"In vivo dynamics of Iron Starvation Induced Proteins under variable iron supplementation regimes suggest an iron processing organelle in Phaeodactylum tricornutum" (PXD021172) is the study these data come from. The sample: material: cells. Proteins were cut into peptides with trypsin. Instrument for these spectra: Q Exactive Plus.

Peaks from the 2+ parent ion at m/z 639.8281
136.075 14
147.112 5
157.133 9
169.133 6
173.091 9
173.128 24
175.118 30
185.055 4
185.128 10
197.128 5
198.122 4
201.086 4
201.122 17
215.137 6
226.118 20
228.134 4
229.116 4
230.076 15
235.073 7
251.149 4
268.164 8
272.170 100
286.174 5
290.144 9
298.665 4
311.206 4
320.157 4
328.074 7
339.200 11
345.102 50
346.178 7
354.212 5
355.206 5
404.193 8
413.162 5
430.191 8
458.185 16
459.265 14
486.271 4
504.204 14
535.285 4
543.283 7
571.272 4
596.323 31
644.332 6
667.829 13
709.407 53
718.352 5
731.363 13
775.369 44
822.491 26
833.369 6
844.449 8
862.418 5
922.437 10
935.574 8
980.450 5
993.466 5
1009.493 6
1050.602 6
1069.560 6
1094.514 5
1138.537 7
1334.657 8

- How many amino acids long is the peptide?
  11 amino acid residues.

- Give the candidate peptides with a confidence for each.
  * LATAFPQYDPR: 0.99

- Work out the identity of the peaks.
  175.118  y1
272.170  y2
775.369  y6
922.437  y7
993.466  y8
1094.514  y9
185.128  b2
286.174  b3
268.164  b3-H2O
339.200  b4-H2O
486.271  b5-H2O
157.133  a2
320.157  internal TAF
504.204  internal PQYD
136.075  imm. Y

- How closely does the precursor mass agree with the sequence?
  Taking 639.8275 as the calculated m/z, the error equals +0.9 ppm.

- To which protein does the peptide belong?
  Uncharacterized protein (PTTT1_LOCUS5854, A0A8J9S2Y2), residues 246 to 256.